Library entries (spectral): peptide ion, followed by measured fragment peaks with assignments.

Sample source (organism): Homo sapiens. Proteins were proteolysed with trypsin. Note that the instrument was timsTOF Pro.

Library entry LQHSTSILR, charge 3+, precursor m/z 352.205
```
204.083: 8
220.121: 8
221.107: 8
227.135: 7
230.087: 12
240.096: 6
240.113: 9
249.117: 16
251.132: 9
258.115: 12
275.208: 6
277.122: 8
286.628: 11
287.142: 7
288.198: 8 = y2
288.211: 35
290.211: 7
291.159: 9
298.120: 9
303.116: 7
307.133: 6
310.117: 9
313.165: 8
326.151: 6
333.169: 8
335.155: 8
336.131: 9
342.233: 9
346.185: 7
348.165: 8
354.716: 8
356.180: 7
363.143: 7
367.256: 8
370.238: 7
372.206: 10
378.140: 8
379.209: 13 = b3
380.164: 6
389.159: 7
390.149: 8
391.190: 7
393.164: 7
393.179: 6
395.167: 8
401.291: 27 = y3
407.235: 8 = y7++
408.201: 9
411.277: 6
419.169: 8
419.204: 8
420.164: 7
422.245: 8
426.205: 10
439.254: 8
443.097: 8
443.276: 11
453.280: 8
458.310: 6
462.265: 13 = y8-H2O++
462.750: 14 = y8-NH3++
466.242: 6 = b4
474.215: 6
474.256: 8
476.323: 9
488.187: 9
488.318: 74 = y4
490.760: 7
501.236: 10
501.252: 9
502.246: 10
506.209: 7
517.249: 17
527.272: 7
531.270: 9
542.284: 7
546.303: 8
554.272: 6
555.277: 11
577.306: 6
585.280: 6
589.369: 35 = y5
590.362: 26
591.331: 8
601.288: 7
603.363: 6
610.380: 7
624.352: 8
633.372: 8
636.312: 23 = b6-H2O
640.379: 12
657.339: 7
676.398: 92 = y6
677.402: 100
677.431: 6
688.410: 14
705.354: 7
777.439: 7
795.449: 6 = y7-H2O
813.453: 10 = y7
```
Reliability: 0.99

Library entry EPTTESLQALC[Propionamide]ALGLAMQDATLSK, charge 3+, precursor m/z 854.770
```
242.149: 8 = internal ALG
340.148: 35
347.228: 9 = y3
381.215: 8
411.228: 21
416.203: 18
429.210: 8
439.224: 16
444.216: 12
448.274: 13 = y4
472.280: 9
508.243: 8
514.266: 15
519.314: 16 = y5
522.223: 8
526.253: 42
535.773: 23
539.289: 9 = y10++
575.338: 18
588.315: 9
596.797: 21
600.311: 8
601.301: 9
605.293: 8
605.801: 43
609.255: 11
614.294: 11
623.302: 44
624.846: 8
634.338: 32 = y6
645.279: 16 = b6
669.342: 9
676.843: 23
723.339: 8
726.853: 8
734.390: 8
738.403: 13
739.349: 15
757.374: 8
759.354: 15
762.398: 25 = y7
764.399: 12
787.361: 8
791.406: 13
808.416: 8
825.424: 65
839.440: 8
844.434: 8
856.953: 21
861.409: 8
868.398: 11 = b8-H2O
886.417: 22 = b8
893.436: 86 = y8
893.482: 11
916.475: 8
939.442: 24 = b9-H2O
941.505: 8
950.508: 10 = y18-H2O++
957.449: 20 = b9
957.462: 16
964.471: 100 = y9
980.503: 21
980.550: 8
988.481: 19
989.489: 19
990.515: 8
1003.517: 10
1037.541: 9
1052.511: 10
1052.540: 8
1061.075: 9
1069.543: 8
1070.538: 48 = b10
1077.557: 21 = y10
1107.562: 9
1120.630: 19
1124.591: 27
1134.579: 86 = y11
1139.565: 74
1184.608: 84
1201.548: 9
1219.703: 13
1237.671: 17
1245.577: 8
1247.665: 28 = y12
1252.647: 14
1271.633: 33
1271.638: 12
1280.720: 11
1315.621: 24 = b12
1319.681: 14
1323.600: 27
1428.715: 20 = b13
1467.720: 8 = b14-H2O
1474.719: 8 = y14-H2O
1477.800: 15
1485.721: 44 = b14
1521.664: 11
1707.874: 17
1707.918: 21
```
Reliability: 0.99